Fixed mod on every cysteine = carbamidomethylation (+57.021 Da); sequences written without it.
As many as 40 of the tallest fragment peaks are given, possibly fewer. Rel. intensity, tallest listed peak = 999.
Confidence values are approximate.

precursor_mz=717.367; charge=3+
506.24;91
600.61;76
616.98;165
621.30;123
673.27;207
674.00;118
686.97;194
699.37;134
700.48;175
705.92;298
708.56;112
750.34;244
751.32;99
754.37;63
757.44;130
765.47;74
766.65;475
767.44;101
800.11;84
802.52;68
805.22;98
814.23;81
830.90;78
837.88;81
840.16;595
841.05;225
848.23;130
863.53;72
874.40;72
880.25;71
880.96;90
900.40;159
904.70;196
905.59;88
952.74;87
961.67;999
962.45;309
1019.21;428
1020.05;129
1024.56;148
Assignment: LDNEFWLLQKLEDVMEK (firm)
Mods: none | Elemental formula: C98H152N22O30S | Monoisotopic mass: 2149.0765 Da | Matched intensity: 56% | Bond coverage: 10 of 16 | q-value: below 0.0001 | Measured neutral mass: 2149.079 Da | Order not shown by the fragments: L8-L11, V14-K17
Annotated peaks:
* 506.24 = y4
* 616.98 = y10²⁺
* 621.30 = y5
* 673.27 = y11²⁺
* 750.34 = y6
* 751.32 = y6 iso1
* 765.47 = b12²⁺
* 766.65 = y12²⁺
* 805.22 = b6
* 830.90 = y13-H2O²⁺
* 840.16 = y13²⁺
* 900.40 = b7-H2O
* 904.70 = y14²⁺
* 961.67 = y15²⁺
* 1019.21 = y16²⁺

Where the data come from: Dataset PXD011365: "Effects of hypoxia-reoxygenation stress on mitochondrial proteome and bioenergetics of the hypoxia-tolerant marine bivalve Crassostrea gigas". The sample was taken from Magallana gigas. Sample details: material: gill mitochondria; extract: phosphoprotein-enriched mitochondrial proteins. Digestion was done with trypsin. MS2 resolution: low (0.5 m/z tolerance).